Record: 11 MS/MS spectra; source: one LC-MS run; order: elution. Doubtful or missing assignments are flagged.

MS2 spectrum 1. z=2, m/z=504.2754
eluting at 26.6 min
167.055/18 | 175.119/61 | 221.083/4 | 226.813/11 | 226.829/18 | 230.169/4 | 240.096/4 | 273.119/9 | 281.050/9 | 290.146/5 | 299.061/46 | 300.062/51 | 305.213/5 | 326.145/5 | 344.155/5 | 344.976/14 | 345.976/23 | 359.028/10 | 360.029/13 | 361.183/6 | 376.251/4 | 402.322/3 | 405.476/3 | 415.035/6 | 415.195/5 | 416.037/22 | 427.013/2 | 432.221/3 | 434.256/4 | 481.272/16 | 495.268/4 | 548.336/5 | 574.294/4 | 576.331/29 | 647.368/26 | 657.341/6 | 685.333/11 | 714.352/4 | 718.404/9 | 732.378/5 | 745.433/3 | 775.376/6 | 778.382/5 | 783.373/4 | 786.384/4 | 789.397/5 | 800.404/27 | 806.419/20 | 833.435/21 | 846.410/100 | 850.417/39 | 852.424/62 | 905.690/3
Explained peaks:
y1+	175.119
y2+	290.146
y3+	361.183
y4+	432.221
y6+	574.294
b1+	434.256
b3+	576.331
b4+	647.368
b5+	718.404
b6+	833.435
y2-NH3+	273.119
y3-NH3+	344.155
y4-NH3+	415.195
a3+	548.336
precursor-H2O++	495.268
cleaved tag	305.213
Plausible peptides: {"[TMTpro]-T[Formyl]AAAADR": 0.90}

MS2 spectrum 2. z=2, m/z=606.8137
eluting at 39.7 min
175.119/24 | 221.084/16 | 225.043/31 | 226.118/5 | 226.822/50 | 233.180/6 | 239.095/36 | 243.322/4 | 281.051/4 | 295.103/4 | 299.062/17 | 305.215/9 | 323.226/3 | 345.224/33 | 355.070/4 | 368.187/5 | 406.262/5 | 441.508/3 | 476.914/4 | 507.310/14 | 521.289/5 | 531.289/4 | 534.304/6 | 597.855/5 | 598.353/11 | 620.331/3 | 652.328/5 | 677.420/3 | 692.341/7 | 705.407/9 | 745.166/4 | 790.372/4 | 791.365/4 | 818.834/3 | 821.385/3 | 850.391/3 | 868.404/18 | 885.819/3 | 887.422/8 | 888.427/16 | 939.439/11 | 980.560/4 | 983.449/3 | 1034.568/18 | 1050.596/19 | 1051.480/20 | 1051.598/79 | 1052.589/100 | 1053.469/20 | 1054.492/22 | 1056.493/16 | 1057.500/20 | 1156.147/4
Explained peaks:
y1+	175.119
y3+	345.224
y6+	692.341
y7+	821.385
b2+	521.289
b3+	652.328
b5+	868.404
b6+	939.439
b5-H2O+	850.391
cleaved tag	305.215
Plausible peptides: {"[TMTpro]-SEMTN[Deamidated]AVR": 0.85, "anything else": 0.15}

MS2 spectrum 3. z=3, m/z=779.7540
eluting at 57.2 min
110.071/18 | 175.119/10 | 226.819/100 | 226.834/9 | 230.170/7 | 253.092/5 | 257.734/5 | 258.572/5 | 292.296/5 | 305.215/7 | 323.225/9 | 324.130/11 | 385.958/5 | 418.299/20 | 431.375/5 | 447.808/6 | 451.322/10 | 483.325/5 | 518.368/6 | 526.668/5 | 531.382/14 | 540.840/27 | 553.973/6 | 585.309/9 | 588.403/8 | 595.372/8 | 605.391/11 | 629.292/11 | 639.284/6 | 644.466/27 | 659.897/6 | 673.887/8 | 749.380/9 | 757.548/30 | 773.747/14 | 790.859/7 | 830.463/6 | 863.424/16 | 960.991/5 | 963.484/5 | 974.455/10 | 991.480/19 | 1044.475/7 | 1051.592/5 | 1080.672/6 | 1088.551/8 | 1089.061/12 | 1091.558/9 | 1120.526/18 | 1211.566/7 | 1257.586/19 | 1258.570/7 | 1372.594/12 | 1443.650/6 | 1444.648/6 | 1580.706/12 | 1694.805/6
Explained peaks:
y1+	175.119
y7+	749.380
y8+	863.424
y9+	991.480
y10+	1120.526
y11+	1257.586
y11++	629.292
y12+	1372.594
y13+	1443.650
y14+	1580.706
y14++	790.859
b1+	418.299
b2+	531.382
b3+	644.466
b4+	757.548
b5++	447.808
b6++	483.325
b7+	1080.672
b7++	540.840
b9++	673.887
b12++	830.463
y9-NH3+	974.455
precursor-H2O+++	773.747
internal DH	253.092
internal HAD	324.130
immonium H	110.071
cleaved tag	305.215
y13+ M+1	1444.648
Plausible peptides: {"[TMTpro]-ILILHADHEQNAS[Formyl]TSTVR": 0.25, "[TMTpro]-ILILHADHEQNASTS[Formyl]TVR": 0.25, "[TMTpro]-ILILHADHEQNAST[Formyl]STVR": 0.20, "[TMTpro]-ILILHADHEQNASTST[Formyl]VR": 0.15}
Localization is not certain.

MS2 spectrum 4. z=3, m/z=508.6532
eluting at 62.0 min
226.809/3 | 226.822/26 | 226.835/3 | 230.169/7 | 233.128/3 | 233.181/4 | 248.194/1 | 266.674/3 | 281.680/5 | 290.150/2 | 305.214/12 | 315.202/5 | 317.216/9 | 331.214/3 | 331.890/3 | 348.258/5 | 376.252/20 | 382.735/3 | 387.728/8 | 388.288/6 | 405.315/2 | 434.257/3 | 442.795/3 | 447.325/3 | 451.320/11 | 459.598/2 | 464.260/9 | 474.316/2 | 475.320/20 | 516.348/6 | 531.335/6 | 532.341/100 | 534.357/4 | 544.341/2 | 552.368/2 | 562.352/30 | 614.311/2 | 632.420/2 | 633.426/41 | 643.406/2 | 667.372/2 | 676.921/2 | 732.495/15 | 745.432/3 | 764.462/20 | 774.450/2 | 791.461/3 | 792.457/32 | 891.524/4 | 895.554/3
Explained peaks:
y1+	451.320
y2+	534.357
y3+	633.426
y3++	317.216
y4+	732.495
y5+	895.554
b1+	376.252
b2+	475.320
b3+	532.341
b5+	792.457
b6+	891.524
y2-H2O+	516.348
b5-H2O+	774.450
a1+	348.258
a2+	447.325
a5+	764.462
cleaved tag	305.214
Plausible peptides: {"[TMTpro]-AVGPYVVT[Dehydrated]K[TMTpro]": 0.85, "anything else": 0.15}

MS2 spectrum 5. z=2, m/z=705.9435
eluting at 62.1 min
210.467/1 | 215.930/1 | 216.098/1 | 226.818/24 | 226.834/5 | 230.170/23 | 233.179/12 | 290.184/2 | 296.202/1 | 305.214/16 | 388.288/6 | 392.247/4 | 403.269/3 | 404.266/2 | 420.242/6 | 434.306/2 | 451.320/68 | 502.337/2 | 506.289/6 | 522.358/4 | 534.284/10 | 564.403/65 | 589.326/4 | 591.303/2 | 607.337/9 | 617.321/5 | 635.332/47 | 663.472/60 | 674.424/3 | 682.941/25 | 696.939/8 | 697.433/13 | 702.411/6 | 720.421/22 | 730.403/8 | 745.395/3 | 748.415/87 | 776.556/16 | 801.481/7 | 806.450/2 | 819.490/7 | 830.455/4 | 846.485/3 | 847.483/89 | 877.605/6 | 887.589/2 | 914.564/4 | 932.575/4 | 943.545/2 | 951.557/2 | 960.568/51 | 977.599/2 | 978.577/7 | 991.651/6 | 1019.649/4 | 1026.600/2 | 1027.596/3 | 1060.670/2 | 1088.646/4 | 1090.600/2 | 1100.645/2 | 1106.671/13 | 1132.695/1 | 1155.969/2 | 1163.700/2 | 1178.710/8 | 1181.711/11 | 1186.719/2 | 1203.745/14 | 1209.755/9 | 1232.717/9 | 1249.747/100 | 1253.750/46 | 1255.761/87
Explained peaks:
y1+	451.320
y2+	564.403
y3+	663.472
y4+	776.556
y5+	877.605
y6+	991.651
b1+	420.242
b2+	534.284
b3+	635.332
b4+	748.415
b5+	847.483
b6+	960.568
b3-H2O+	617.321
b4-H2O+	730.403
b5-NH3+	830.455
b6-NH3+	943.545
a1+	392.247
a2+	506.289
a3+	607.337
a4+	720.421
a5+	819.490
a6+	932.575
precursor-H2O++	696.939
precursor-NH3++	697.433
internal NT	216.098
cleaved tag	305.214
Plausible peptides: {"[TMTpro]-S[Formyl]NTIVLK[TMTpro]": 0.85, "anything else": 0.15}

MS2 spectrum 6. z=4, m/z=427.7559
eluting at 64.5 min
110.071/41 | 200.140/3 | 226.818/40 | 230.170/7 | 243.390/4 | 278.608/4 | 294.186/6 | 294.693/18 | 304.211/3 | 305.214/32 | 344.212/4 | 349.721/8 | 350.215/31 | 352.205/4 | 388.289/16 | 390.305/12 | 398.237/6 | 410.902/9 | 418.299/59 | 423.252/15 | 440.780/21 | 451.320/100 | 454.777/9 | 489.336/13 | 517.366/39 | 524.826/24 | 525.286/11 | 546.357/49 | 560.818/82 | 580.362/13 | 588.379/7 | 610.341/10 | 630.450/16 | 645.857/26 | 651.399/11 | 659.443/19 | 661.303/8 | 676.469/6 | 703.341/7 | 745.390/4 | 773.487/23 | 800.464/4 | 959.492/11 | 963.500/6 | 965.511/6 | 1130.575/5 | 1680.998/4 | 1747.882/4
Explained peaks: -
Plausible peptides: no confident match

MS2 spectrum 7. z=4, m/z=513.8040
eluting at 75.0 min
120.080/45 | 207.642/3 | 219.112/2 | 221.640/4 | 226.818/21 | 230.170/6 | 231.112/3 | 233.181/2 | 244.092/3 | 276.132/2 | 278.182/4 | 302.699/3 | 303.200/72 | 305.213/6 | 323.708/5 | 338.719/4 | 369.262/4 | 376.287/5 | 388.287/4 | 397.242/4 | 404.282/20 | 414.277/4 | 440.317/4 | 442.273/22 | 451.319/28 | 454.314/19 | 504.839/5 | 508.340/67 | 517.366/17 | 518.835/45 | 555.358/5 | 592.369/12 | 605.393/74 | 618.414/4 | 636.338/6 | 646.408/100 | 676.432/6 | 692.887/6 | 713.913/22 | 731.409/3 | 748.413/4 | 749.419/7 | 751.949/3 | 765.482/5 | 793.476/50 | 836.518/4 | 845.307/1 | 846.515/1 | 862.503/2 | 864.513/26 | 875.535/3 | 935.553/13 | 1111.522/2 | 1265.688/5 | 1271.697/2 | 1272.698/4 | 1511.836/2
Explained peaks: -
Plausible peptides: no reliable match

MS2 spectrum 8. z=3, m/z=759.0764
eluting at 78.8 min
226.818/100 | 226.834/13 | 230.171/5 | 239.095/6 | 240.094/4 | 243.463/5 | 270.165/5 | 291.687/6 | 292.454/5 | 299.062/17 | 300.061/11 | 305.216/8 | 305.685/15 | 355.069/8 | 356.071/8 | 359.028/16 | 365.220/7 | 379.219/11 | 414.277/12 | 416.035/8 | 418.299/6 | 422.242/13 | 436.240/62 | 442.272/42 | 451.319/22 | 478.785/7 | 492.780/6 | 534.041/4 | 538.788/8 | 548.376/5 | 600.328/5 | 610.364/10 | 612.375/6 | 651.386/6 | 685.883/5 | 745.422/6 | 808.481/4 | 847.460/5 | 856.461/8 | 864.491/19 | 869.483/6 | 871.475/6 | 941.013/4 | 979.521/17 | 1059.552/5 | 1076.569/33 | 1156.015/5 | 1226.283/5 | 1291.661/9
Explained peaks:
y5+	651.386
y7+	864.491
y8+	979.521
y9+	1076.569
y9++	538.788
y11+	1291.661
b1+	442.272
b2++	270.165
b3+	610.364
b3++	305.685
b4++	379.219
b5+	871.475
b5++	436.240
b6++	492.780
b8++	600.328
y7-NH3+	847.460
y9-NH3+	1059.552
a1+	414.277
cleaved tag	305.216
Plausible peptides: {"[TMTpro]-HPAFNITNPN[Deamidated]NVYSLLR": 0.98}

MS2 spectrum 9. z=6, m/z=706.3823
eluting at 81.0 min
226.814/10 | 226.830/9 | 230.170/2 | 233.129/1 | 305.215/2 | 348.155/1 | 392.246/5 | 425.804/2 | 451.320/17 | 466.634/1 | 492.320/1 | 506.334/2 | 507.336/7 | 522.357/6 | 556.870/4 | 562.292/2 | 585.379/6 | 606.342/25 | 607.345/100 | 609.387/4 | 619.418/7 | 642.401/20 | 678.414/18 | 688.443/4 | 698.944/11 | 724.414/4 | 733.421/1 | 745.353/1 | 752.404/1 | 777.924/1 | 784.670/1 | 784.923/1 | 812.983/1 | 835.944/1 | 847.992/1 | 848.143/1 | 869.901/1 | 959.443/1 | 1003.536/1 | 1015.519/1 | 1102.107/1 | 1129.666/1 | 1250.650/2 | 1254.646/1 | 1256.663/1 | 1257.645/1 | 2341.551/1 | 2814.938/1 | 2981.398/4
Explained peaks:
y1+	451.320
y2+	522.357
y3+	609.387
y4+	724.414
b2++	425.804
b3++	507.336
b4++	556.870
b5++	585.379
b6++	642.401
b7++	698.944
internal PYS	348.155
cleaved tag	305.215
Plausible peptides: {"[TMTpro]-K[TMTpro]LYVGNLPYSVDDEALHQHFAQFGAVDSAK[TMTpro] with an M+1 precursor": 0.90}

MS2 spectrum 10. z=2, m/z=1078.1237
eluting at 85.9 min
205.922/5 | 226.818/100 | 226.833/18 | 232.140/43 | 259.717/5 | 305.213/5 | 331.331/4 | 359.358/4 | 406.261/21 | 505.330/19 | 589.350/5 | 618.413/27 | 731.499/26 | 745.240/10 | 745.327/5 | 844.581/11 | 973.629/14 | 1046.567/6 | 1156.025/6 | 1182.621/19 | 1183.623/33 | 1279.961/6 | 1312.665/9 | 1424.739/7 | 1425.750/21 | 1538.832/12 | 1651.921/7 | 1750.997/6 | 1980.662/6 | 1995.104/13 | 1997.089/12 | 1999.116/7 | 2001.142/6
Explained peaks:
y2+	232.140
y12+	1182.621
y14+	1424.739
b1+	406.261
b2+	505.330
b3+	618.413
b4+	731.499
b5+	844.581
b6+	973.629
cleaved tag	305.213
Plausible peptides: {"[TMTpro]-TVLILEPGALVNNVAN[Deamidated]GR": 0.80, "anything else": 0.20}

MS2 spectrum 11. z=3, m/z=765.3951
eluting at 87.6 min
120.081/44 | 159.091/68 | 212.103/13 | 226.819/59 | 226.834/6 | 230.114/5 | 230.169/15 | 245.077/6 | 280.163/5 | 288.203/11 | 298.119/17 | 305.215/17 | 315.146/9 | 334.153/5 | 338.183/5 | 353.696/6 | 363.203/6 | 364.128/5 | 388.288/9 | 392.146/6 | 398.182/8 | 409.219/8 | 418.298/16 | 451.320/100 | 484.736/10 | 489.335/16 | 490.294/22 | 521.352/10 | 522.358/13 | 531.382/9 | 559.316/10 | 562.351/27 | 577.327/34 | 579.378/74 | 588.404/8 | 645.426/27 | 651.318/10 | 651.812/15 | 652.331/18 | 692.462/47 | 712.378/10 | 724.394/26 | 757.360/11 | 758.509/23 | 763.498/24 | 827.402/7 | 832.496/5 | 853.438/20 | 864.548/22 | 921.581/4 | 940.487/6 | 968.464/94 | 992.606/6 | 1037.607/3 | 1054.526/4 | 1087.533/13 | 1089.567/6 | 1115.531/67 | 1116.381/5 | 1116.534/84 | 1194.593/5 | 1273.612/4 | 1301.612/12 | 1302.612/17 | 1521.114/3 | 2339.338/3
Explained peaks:
y2+	338.183
y3+	409.219
y5+	712.378
y6+	827.402
y7+	940.487
y8+	1054.526
b1+	418.298
b2+	489.335
b3+	588.404
b4+	645.426
b5+	758.509
y10-CH4SO+	1194.593
immonium W	159.091
cleaved tag	305.215
Plausible peptides: {"[TMTpro]-LAVGLYDGM[Oxidation]NLDW[Trp->Kynurenin]LAYR": 0.75, "anything else": 0.25}

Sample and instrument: Cleavage enzyme: trypsin. Data were collected on Orbitrap Fusion Lumos.